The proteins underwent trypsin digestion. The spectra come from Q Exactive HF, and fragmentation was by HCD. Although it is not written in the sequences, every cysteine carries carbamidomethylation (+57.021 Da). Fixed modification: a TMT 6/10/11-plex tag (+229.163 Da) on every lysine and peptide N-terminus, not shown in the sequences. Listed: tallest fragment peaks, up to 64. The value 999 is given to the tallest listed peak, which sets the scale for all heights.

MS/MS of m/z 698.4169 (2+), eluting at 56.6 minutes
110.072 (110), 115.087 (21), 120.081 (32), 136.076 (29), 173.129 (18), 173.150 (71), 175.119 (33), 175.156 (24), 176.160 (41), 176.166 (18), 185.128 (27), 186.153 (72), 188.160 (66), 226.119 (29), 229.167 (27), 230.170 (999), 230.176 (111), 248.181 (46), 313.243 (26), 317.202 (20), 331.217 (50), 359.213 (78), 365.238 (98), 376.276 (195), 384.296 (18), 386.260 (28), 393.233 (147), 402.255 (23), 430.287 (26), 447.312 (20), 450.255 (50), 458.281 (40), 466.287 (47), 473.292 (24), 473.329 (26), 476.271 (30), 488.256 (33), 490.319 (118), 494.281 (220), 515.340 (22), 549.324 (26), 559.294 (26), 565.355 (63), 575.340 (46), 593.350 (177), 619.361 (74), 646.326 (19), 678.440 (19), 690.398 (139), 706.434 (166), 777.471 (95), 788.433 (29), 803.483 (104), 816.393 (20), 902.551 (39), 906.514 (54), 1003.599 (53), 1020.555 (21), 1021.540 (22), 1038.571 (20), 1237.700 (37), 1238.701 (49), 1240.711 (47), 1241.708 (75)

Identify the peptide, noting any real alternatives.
{"YTVLAENK": "99%"}

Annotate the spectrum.
cleaved tag at 230.170; b2 at 494.281; y1 at 376.276; b3 at 593.350; b4 at 706.434; b1 at 393.233; y4 at 690.398; y2 at 490.319; y5 at 803.483; a1 at 365.238; b5 at 777.471; y3 at 619.361; a3 at 565.355; b6 at 906.514; y7 at 1003.599; a2 at 466.287; b3-H2O at 575.340; y6 at 902.551; b2-H2O at 476.271; imm. Y at 136.076; internal LA at 185.128; y2-NH3 at 473.292; b7 at 1020.555; a4 at 678.440

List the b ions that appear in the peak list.
b1, b2, b3, b4, b5, b6 and b7.

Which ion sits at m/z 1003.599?
The annotation at m/z 1003.599 is y7, which stands for the last 7 residues (TVLAENK), charge 1+.

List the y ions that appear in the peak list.
y1, y2, y3, y4, y5, y6 and y7.

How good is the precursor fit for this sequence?
Expected m/z 698.4160; deviation +1.2 ppm.